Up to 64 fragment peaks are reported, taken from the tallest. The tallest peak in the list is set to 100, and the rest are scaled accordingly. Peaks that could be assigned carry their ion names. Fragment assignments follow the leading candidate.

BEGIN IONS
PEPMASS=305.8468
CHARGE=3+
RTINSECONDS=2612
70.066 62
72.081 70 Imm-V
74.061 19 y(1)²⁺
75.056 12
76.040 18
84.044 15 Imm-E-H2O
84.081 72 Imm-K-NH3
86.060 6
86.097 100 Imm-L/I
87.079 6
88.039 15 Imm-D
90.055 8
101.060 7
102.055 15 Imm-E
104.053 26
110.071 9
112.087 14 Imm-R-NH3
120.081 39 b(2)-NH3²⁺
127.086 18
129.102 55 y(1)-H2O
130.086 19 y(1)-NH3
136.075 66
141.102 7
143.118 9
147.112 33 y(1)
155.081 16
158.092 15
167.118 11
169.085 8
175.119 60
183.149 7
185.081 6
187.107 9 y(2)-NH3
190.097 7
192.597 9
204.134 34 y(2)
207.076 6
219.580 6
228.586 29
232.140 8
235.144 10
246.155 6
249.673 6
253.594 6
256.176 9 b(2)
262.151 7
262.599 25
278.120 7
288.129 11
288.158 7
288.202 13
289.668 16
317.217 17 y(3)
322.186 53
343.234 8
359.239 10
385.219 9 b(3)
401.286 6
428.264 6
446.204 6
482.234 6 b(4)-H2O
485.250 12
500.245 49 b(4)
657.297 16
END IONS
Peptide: RVEDVLGK (secure, 99%)
Precursor mass error: +0.0 ppm
Share of listed intensity explained: 47%
Cleavages seen: 6 of 7
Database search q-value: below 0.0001
Source protein: Cytoplasmic dynein 1 heavy chain 1 (Dync1h1, Q9JHU4)
Precursor neutral mass: 914.519 Da
Order not fixed by the main ion series: R1-V2

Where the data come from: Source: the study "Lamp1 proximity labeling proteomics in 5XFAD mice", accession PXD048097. The sample was obtained from Mus musculus. The sample: treatment: proximity labeling with Lamp1 bait. Proteins were digested with trypsin. Mass spectrometer Q Exactive, fragmentation HCD.